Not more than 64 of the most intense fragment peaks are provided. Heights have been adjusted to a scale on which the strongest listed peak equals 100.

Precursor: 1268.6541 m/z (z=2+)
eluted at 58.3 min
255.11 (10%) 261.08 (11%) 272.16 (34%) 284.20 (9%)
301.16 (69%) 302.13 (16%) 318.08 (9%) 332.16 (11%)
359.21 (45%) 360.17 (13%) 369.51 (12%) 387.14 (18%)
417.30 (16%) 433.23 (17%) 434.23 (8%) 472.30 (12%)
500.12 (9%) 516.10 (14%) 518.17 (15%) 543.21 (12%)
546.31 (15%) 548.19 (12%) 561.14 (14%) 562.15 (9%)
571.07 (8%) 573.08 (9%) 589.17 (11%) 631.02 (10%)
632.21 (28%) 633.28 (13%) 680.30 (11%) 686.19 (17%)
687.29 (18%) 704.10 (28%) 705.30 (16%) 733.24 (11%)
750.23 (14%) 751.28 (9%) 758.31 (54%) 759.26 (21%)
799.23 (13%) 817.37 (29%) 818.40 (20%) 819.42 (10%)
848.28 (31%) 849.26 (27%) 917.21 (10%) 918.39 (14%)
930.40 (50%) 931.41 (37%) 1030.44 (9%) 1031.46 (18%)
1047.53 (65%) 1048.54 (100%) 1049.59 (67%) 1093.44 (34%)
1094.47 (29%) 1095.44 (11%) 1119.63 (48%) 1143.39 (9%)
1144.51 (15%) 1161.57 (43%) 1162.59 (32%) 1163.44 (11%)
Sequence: SAIDMADLITESEIPVTAYVNKR 0.99
Modifications: none | Formula: C110H182N28O38S | Intensity explained: 30% | Organism: Bacillus subtilis | Precursor neutral mass: 2535.294 Da | Residues whose order the peaks leave open: S1-I3, E11-I14, P15-V20, N21-R23
Peak assignments: 272.16: b3; 387.14: b4; 417.30: y3; 500.12: b5-H2O; 518.17: b5; 561.14: a6; 589.17: b6; 686.19: b7-H2O; 704.10: b7; 705.30: b7 M+1; 799.23: b8-H2O; 817.37: b8; 818.40: b8 M+1; 917.21: y16(2+); 930.40: b9; 931.41: b9 M+1; 1031.46: b10; 1047.53: y9

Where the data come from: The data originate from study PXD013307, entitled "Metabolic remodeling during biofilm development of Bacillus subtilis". Derived from Bacillus subtilis subsp. subtilis NCIB 3610 = ATCC 6051 = DSM 10. Sample conditions: strain: NCIB 3610; material: pellicle biofilm cells; time: 32 h. The peptides result from digestion with trypsin. Fragmentation method: HCD. Fragment masses are of low resolution, good to about 0.5 m/z.